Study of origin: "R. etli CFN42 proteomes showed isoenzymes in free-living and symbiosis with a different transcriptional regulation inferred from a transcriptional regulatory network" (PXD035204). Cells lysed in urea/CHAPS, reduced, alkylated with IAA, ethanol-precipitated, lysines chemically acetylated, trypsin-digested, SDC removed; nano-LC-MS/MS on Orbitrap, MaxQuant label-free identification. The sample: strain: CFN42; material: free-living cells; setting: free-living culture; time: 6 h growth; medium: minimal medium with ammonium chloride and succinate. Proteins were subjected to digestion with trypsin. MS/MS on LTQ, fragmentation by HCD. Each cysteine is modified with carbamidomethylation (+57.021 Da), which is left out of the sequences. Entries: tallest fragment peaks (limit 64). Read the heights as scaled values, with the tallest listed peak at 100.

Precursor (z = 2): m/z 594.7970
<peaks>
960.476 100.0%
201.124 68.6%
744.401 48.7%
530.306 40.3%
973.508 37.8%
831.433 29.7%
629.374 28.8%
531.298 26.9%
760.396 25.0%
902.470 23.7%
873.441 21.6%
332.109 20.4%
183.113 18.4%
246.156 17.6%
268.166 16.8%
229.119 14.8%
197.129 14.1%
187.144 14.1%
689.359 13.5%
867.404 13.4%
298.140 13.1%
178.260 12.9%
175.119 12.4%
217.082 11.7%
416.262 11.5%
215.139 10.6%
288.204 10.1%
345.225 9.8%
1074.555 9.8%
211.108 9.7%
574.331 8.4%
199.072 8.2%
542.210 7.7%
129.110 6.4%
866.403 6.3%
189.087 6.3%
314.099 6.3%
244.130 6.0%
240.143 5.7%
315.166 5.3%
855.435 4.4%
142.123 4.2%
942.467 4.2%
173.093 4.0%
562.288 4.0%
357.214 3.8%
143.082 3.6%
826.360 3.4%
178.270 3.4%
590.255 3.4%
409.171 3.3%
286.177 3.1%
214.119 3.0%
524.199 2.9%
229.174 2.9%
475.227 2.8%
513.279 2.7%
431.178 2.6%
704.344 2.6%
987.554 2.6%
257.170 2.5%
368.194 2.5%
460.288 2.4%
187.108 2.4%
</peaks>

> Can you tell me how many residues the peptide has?
Residues: 11.

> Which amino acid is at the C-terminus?
It is arginine (R).

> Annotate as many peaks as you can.
960.476 → y9
201.124 → a2
744.401 → y7
530.306 → y5
629.374 → y6
873.441 → y8
332.109 → int(SED)
246.156 → y2
229.119 → b2
298.140 → b3-H2O
175.119 → y1
217.082 → int(SE)
416.262 → y4
345.225 → y3
211.108 → b2-H2O
199.072 → int(SE-H2O)
542.210 → b5-H2O
189.087 → int(SE-CO)
314.099 → int(SED-H2O)
855.435 → y8-H2O
942.467 → y9-H2O
826.360 → b8-H2O
214.119 → int(VN)
513.279 → y5-NH3
431.178 → int(VSED)
187.108 → int(VS)

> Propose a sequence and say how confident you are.
1. EVSEDVNAVAR - confident

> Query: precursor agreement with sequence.
The m/z should be 594.7964 in theory, so the error is +1.0 ppm.

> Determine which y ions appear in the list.
y1, y2, y3, y4, y5, y6, y7, y8 and y9.

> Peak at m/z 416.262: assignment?
m/z 416.262, ion y4, the last 4 residues (AVAR), charge 1+.